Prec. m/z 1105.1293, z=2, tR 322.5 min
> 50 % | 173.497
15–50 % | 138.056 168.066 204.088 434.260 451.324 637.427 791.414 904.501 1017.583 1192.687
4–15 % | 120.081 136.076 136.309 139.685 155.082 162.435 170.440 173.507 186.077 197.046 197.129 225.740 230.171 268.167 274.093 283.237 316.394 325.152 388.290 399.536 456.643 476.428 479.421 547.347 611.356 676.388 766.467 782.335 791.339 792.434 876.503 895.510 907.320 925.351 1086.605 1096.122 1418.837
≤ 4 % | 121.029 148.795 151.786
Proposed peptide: [+304.2071]-ELEDLLSPLEESVK[+304.2071] [very high]
Modifications: a TMTpro tag on the N-terminus and a TMTpro tag on K14
Precursor mass error: +2.5 ppm
Bonds covered: 10 of 13
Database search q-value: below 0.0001
Protein's organism: Mus musculus
Order not fixed by the main ion series: S7-L9, S12-V13
Fragment assignments:
451.324: y_1 +K[+304.2071]
637.427: y_3 +SV
766.467: y_4 +E
895.510: y_5 +E
1192.687: y_8 +SPL
1418.837: y_10 +LL
434.260: b_1 +[+304.2071]-E
547.347: b_2 +L
676.388: b_3 +E
791.414: b_4 +D
904.501: b_5 +L
1017.583: b_6 +L
1086.605: b_7-H2O
876.503: a_5
1096.122: parent-H2O++

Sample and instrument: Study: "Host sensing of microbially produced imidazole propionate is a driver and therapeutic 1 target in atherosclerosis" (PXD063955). In terms of species, the sample is from Mus musculus. Digestion: trypsin. The fragmentation method was HCD, and the measurements were made on Orbitrap Fusion.